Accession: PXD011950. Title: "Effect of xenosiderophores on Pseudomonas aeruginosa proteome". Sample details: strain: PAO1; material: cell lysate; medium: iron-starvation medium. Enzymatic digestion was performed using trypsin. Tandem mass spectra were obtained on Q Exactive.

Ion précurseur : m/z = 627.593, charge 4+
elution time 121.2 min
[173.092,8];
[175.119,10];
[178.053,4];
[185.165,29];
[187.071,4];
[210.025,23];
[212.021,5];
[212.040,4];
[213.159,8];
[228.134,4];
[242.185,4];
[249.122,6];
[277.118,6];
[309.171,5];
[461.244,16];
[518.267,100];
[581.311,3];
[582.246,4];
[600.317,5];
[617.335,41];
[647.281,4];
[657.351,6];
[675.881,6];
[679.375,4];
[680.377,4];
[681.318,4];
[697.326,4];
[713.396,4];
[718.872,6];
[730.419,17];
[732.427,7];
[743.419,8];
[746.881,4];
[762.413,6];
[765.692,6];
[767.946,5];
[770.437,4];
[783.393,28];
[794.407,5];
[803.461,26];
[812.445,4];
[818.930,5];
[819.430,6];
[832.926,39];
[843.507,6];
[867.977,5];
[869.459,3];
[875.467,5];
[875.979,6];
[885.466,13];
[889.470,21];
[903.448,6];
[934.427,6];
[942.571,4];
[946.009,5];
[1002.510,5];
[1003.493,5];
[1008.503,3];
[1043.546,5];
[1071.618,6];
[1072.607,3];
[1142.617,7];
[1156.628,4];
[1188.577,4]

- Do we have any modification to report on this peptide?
  No modifications to list.

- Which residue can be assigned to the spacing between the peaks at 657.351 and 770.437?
  The spacing of 113.086 matches leucine or isoleucine (L/I), whose residue mass is 113.084.

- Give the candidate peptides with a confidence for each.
    TALKDAGLDVSDIHEVILVGGQTR: confident

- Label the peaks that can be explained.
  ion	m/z
b2	173.092
y1	175.119
int. VI-CO	185.165
int. DA	187.071
int. VI	213.159
int. LK	242.185
y6²⁺	309.171
y4	461.244
y5	518.267
y6	617.335
b7	657.351
y7-NH3	713.396
b14²⁺	718.872
y7	730.419
y14²⁺	762.413
b8	770.437
b15²⁺	783.393
b16²⁺	832.926
y8	843.507
y16²⁺	869.459
b9	885.466
b17²⁺	889.470
y9	942.571
b18²⁺	946.009
y10	1071.618

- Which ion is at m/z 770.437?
  The peak at m/z 770.437 comes from b8, that is, the first 8 residues (TALKDAGL), charge 1+.

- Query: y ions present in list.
  y1, y4, y5, y6, y7, y8, y9, y10, y14 and y16.